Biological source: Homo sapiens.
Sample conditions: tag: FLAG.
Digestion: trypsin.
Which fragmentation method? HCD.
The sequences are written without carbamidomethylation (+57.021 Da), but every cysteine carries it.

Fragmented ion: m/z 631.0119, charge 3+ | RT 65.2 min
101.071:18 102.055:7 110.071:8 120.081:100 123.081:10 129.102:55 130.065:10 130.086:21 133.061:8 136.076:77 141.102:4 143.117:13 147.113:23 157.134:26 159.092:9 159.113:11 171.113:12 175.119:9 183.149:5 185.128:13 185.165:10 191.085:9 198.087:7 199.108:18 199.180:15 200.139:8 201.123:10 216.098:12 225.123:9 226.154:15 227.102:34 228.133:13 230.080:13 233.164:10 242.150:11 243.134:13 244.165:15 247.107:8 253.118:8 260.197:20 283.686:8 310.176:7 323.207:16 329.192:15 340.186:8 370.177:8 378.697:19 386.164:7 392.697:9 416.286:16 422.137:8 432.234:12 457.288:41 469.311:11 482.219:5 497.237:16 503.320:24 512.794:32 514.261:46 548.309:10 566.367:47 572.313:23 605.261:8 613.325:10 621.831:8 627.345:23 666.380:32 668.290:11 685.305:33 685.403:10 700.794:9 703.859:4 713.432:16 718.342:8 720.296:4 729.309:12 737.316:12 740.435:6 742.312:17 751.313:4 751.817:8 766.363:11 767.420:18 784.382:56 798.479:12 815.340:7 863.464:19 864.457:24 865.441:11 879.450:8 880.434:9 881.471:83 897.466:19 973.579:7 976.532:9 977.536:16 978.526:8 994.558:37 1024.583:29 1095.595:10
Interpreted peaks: y1 147.113 | y2 260.197 | y4 416.286 | y5 503.320 | y6 666.380 | y7 767.420 | y8 881.471 | y9 994.558 | b7 784.382 | b7++ 392.697 | b8 897.466 | b11++ 613.325 | y1-H2O 129.102 | y1-NH3 130.086 | y8-H2O 863.464 | y8-H2O++ 432.234 | y9-NH3 977.536 | b2-H2O 253.118 | b6-NH3 668.290 | b7-H2O 766.363 | b8-H2O 879.450 | b8-NH3 880.434 | a2 243.134 | internal-GDNV 386.164 | Y immonium 136.076
Call: (ac)-DIKGDNVLINTYSGVLK
ID confidence: 0.99
Other possibilities: -
Monoisotopic mass: 1890.0098 Da
Intensity explained: 36%
Taxon: Homo sapiens
Order taken from the database: D1-V7, G14-V15